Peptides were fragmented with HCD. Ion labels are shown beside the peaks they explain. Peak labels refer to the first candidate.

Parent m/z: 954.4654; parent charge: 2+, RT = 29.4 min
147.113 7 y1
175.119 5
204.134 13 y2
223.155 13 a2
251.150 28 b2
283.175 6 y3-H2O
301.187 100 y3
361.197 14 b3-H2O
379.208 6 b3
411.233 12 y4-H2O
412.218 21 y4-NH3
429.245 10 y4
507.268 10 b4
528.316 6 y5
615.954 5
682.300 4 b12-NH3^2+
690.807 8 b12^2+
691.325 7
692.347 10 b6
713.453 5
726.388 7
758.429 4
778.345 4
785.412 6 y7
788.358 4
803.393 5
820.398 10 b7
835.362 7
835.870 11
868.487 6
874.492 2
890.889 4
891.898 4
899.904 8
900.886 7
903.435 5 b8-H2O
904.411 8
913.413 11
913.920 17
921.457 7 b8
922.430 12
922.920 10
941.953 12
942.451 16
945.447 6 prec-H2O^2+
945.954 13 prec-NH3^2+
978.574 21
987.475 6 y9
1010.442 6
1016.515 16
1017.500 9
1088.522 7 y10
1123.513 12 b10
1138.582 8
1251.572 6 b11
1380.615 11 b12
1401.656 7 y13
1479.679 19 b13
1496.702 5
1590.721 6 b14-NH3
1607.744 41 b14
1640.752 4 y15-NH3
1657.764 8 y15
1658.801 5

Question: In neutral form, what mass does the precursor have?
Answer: It is 1906.916 Da, since (m/z − 1.00728) × 2 gives that value.

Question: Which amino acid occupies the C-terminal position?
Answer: Lysine, symbol K.

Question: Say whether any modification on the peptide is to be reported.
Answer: None to report.

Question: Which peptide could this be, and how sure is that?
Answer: HLQQGQQTSDQEVQPGK (0.99)

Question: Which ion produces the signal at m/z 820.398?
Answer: Peak at m/z 820.398, assigned b7: the first 7 residues (HLQQGQQ), charge 1+.

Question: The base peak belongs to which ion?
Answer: m/z 301.187 is assigned as y3, that is, the last 3 residues (PGK), charge 1+.

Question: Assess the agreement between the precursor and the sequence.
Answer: The calculated m/z is 954.4639, so the error is +1.5 ppm.

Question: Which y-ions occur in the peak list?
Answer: y1, y2, y3, y4, y5, y7, y9, y10, y13 and y15.